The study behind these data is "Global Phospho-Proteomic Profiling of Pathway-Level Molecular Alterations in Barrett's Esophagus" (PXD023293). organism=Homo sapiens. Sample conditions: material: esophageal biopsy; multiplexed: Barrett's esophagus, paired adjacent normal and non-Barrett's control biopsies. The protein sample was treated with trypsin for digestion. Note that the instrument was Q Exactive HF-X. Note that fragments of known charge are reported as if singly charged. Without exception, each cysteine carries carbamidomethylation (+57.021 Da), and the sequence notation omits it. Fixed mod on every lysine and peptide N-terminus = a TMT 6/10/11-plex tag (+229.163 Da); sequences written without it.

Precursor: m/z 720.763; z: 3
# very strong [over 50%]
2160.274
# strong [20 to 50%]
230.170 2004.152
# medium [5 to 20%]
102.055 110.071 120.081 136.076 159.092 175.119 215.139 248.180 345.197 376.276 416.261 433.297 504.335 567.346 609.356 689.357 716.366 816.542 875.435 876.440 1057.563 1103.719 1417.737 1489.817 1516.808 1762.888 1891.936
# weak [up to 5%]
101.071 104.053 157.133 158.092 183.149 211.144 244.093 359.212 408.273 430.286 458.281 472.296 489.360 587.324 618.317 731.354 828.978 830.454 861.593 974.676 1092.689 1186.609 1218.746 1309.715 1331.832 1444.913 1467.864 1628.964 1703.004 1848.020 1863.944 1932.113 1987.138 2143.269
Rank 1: DIEEIIDELKAGK (prob. 0.99)
Modifications: only the fixed ones
Explained intensity: 45%
Cleavages seen: 12 of 12
From protein: NADH dehydrogenase [ubiquinone] flavoprotein 2, mitochondrial (NDUFV2, P19404)
Residues: 200-212
Organism: Homo sapiens
Neutral mass: 2159.267 Da
Stretches of unproven order: none
Matched peaks:
2160.274,p
230.170,intact tag
1103.719,y6
376.276,y1
716.366,b4
345.197,b1
433.297,y2
1057.563,b7
504.335,y3
102.055,immonium E
974.676,y5
587.324,b3
430.286,a2
861.593,y4
1331.832,y8
1703.004,y11
458.281,b2
1218.746,y7
1186.609,b8
1444.913,y9
828.978,b10(2+)